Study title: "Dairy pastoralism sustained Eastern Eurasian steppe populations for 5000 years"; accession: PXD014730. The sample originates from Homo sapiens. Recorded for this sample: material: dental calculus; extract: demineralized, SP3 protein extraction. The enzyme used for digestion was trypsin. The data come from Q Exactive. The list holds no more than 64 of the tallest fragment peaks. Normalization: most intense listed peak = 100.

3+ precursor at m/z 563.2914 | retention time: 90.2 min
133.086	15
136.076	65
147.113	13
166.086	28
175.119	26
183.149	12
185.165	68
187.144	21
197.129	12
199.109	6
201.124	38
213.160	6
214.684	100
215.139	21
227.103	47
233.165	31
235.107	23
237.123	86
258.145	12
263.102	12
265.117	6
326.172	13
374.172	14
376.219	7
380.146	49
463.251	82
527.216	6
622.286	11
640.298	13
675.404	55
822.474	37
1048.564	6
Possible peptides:
  TYN[Deamidated]FLPEFLVSTQK | near certain
Modified residues: deamidation on N3 | Chemical formula: C80H118N16O24 | Calculated mass: 1686.8505 Da | Mass error: +1.1 ppm | Share of listed intensity explained: 66% | Bonds covered: 9 of 13 | Source protein: Leukocyte elastase inhibitor (SERPINB1, P30740) | Protein positions: 97-110 | Species: Homo sapiens | Residues whose order the peaks leave open: T1-Y2, P6-E7, L9-V10, T12-Q13
Fragment matches:
m/z 147.113: y1
m/z 376.219: y3
m/z 463.251: y4
m/z 675.404: y6
m/z 822.474: y7
m/z 1048.564: y9
m/z 265.117: b2
m/z 380.146: b3
m/z 527.216: b4
m/z 640.298: b5
m/z 258.145: y2-17
m/z 622.286: b5-18
m/z 237.123: a2
m/z 185.165: int(LV-28)
m/z 199.109: int(PE-28)
m/z 213.160: int(LV)
m/z 227.103: int(PE)
m/z 235.107: int(N[Deamidated]F-28)
m/z 263.102: int(N[Deamidated]F)
m/z 374.172: int(PEF)
m/z 136.076: Y immonium